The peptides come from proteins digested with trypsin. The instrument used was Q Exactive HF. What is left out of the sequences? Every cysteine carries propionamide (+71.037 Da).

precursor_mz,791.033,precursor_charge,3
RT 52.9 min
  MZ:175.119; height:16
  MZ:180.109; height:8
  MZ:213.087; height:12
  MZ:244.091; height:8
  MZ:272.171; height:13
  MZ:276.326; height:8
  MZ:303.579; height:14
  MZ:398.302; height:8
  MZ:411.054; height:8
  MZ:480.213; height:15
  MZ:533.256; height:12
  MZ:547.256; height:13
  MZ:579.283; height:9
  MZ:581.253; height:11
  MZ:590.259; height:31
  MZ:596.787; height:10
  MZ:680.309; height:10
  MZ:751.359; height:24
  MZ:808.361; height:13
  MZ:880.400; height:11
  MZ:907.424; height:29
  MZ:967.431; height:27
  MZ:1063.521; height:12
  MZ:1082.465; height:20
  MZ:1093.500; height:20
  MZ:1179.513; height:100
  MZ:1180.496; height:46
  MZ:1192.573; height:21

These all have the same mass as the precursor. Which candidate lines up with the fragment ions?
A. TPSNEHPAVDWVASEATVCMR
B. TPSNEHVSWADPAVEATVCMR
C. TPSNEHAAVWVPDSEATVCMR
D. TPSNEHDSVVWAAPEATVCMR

TPSNEHAAVWVPDSEATVCMR, candidate C. Compare the matched b and y ions: 7 for A, 6 for B, 13 for C and 6 for D.

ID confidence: 99%
Marked peaks: 1179.513 -> y10 | 590.259 -> y10++ | 907.424 -> b9 | 967.431 -> y8 | 751.359 -> y6 | 1192.573 -> b11 | 1082.465 -> y9 | 1093.500 -> b10 | 175.119 -> y1 | 547.256 -> b10++ | 808.361 -> b8 | 213.087 -> internal-PD | 880.400 -> y7 | 581.253 -> y10-H2O++ | 596.787 -> b11++ | 244.091 -> internal-NE